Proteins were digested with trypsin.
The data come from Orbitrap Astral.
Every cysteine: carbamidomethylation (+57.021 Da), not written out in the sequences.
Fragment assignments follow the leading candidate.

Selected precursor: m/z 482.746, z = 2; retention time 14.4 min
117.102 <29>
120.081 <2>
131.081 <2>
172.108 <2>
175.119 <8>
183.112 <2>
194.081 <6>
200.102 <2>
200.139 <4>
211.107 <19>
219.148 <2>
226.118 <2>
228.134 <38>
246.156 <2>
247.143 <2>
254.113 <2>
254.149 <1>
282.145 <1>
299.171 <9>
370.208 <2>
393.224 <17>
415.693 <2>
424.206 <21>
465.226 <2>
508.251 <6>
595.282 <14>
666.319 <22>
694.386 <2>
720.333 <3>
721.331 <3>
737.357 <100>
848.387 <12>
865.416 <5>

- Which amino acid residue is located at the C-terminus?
  That is arginine (R).

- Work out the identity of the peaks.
  imm. F at 120.081; internal QA-28 at 172.108; y1 at 175.119; internal QA at 200.102; a2 at 200.139; b2-17 at 211.107; b2 at 228.134; y2 at 246.156; b3-17 at 282.145; b3 at 299.171; b4 at 370.208; y3 at 393.224; y8-18^2 at 424.206; y4 at 508.251; y5 at 595.282; y6 at 666.319; y7-17 at 720.333; y7 at 737.357; y8-17 at 848.387; y8 at 865.416

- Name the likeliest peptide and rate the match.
  1) VQAASDFAR - secure